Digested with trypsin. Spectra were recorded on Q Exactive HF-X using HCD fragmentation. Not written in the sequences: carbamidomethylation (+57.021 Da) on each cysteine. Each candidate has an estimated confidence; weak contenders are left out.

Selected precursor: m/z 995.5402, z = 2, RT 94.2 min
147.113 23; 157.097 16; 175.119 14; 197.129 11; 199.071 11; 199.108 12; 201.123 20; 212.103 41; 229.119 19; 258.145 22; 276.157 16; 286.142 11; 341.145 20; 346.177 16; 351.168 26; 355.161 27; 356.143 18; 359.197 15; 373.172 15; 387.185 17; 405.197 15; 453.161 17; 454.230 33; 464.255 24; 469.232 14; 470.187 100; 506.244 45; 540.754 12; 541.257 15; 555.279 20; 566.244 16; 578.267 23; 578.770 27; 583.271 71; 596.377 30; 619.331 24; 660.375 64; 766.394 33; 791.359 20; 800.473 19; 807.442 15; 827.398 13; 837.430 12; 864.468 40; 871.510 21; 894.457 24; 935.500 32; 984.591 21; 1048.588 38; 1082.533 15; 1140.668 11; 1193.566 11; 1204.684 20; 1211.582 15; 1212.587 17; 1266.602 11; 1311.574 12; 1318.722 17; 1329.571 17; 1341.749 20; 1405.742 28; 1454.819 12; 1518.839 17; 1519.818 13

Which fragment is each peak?
147.113,y1+
351.168,y3+
464.255,y4+
660.375,y6+
807.442,y7+
864.468,y8+
935.500,y9+
1048.588,y10+
1204.684,y12+
1318.722,y13+
1405.742,y14+
1518.839,y15+
157.097,b2+
286.142,b3+
373.172,b4+
596.377,y6-CH4SO+
871.510,y9-CH4SO+
984.591,y10-CH4SO+
1341.749,y14-CH4SO+
355.161,b4-H2O+
454.230,b5-H2O+
258.145,a3+

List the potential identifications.
GVESVLSNGVLAGFPVLGM[+15.9949]K, 0.99

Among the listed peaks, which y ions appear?
y1, y3, y4, y6, y7, y8, y9, y10, y12, y13, y14 and y15.

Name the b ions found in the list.
b2, b3 and b4.

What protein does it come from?
Elongation factor G, mitochondrial (PEFG, D8LFY4), residues 622 to 641.